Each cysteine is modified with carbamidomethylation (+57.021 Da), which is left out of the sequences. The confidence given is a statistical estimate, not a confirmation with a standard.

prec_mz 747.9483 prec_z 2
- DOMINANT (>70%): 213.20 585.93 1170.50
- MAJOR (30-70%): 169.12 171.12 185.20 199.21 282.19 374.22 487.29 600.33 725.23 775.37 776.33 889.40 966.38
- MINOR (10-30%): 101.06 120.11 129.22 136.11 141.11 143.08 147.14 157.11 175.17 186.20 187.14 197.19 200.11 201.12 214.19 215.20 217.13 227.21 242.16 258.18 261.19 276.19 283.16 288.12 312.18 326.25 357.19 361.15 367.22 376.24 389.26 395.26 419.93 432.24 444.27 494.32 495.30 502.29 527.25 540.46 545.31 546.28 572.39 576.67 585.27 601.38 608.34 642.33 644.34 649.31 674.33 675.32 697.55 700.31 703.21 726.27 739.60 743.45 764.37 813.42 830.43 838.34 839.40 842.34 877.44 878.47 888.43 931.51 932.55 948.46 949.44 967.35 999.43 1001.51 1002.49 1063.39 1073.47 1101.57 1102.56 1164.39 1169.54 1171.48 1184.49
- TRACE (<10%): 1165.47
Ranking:
#1 VLLPALLTEIAGER | 99%
Precursor mass error: +0.2 ppm; Intensity explained: 18%; Bonds covered: 10 of 13; Stretches of unproven order: V1-L2, P4-A5, G12-E13
Peaks accounted for:
y1	175.17
y3	361.15
y4	432.24
y5	545.31
y6	674.33
y7	775.37
y8	888.43
y9	1001.51
y11	1169.54
b2	213.20
b3	326.25
b5	494.32
y1-H2O	157.11
a2	185.20
a4	395.26

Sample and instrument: Sample species: Salmonella phage SPN3US. Conditions of this sample: material: cells; medium: M9CA medium with glucose. Digestion of the proteins employed trypsin. Acquisition instrument: Orbitrap Fusion Lumos. Fragments were measured at unit resolution, so match them within 0.5 m/z.